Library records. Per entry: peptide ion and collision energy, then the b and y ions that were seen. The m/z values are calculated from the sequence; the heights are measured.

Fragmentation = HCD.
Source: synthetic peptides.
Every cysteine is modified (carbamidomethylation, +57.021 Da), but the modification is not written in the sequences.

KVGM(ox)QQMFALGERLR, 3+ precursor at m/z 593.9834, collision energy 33
175.12(969) (y1)
222.66(151) (y3++)
228.17(212) (b2)
285.19(30) (b3)
288.20(272) (y2)
315.69(61) (y5++)
344.68(61) (b6++)
372.23(91) (y6++)
407.75(121) (y7++)
444.30(91) (y3)
481.28(121) (y8++)
546.80(182) (y9++)
610.83(212) (y10++)
630.37(121) (y5)
674.86(424) (y11++)
688.34(91) (b6)
743.45(61) (y6)
748.38(91) (y12++)
776.89(999) (y13++)
814.49(61) (y7)
819.39(91) (b7)
826.42(635) (y14++)

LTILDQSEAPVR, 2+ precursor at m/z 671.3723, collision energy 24
175.12(70) (y1)
215.14(310) (b2)
328.22(250) (b3)
371.24(370) (y3)
393.71(20) (y7++)
441.31(150) (b4)
442.28(260) (y4)
451.22(20) (y8++)
507.76(80) (y9++)
556.33(120) (b5)
564.31(490) (y10++)
571.32(170) (y5)
614.83(80) (y11++)
658.35(400) (y6)
684.39(60) (b6)
771.42(30) (b7)
786.41(320) (y7)
900.47(30) (b8)
901.44(999) (y8)
971.50(70) (b9)
1014.52(729) (y9)
1127.61(270) (y10)
1167.63(20) (b11)
1228.65(40) (y11)

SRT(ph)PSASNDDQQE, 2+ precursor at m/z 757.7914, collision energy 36
148.06(230) (y1)
244.14(460) (b2)
276.12(290) (y2)
404.18(60) (y3)
425.15(999) (b3)
441.18(70) (b8++)
498.69(160) (b9++)
556.21(130) (b10++)
609.24(100) (b5)
680.28(310) (b6)
767.31(110) (b7)
881.35(260) (b8)
996.38(440) (b9)
1090.43(70) (y10)
1111.41(519) (b10)
1239.46(310) (b11)

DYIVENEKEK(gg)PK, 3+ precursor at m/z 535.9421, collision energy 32
147.11(20) (y1)
244.17(210) (y2)
279.10(290) (b2)
392.18(40) (b3)
436.75(10) (y6++)
486.30(100) (y3)
493.77(170) (y7++)
558.29(360) (y8++)
607.82(999) (y9++)
615.35(120) (y4)
664.36(829) (y10++)
743.44(120) (y5)
745.90(20) (y11++)
872.48(80) (y6)
986.53(180) (y7)
1115.57(210) (y8)

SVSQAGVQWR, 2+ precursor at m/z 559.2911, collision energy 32
175.12(230) (y1)
187.11(350) (b2)
274.14(40) (b3)
361.20(120) (y2)
466.24(40) (y8++)
473.24(70) (b5)
489.26(260) (y3)
588.33(110) (y4)
645.35(839) (y5)
716.38(999) (y6)
757.38(30) (b8)
844.44(230) (y7)
931.47(869) (y8)

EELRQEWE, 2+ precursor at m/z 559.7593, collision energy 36
148.06(529) (y1)
259.09(180) (b2)
334.14(110) (y2)
528.28(180) (b4)
656.34(100) (b5)
747.34(200) (y5)
785.38(999) (b6)
860.43(330) (y6)

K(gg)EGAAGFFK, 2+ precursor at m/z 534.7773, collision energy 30
147.11(350) (y1)
294.18(240) (y2)
372.19(180) (b2)
429.21(30) (b3)
441.25(40) (y3)
498.27(150) (y4)
500.25(50) (b4)
569.31(160) (y5)
628.30(60) (b6)
640.35(70) (y6)
697.37(999) (y7)
775.37(140) (b7)
826.41(400) (y8)
922.44(100) (b8)

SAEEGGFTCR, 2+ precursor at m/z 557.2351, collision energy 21
159.08(500) (b2)
175.12(40) (y1)
288.12(420) (b3)
335.15(130) (y2)
349.16(60) (y6++)
413.68(20) (y7++)
417.16(380) (b4)
436.20(370) (y3)
474.18(120) (b5)
478.20(599) (y8++)
513.72(90) (y9++)
531.20(60) (b6)
583.27(190) (y4)
640.29(330) (y5)
678.27(70) (b7)
697.31(999) (y6)
779.32(20) (b8)
826.35(679) (y7)
939.35(20) (b9)
955.39(360) (y8)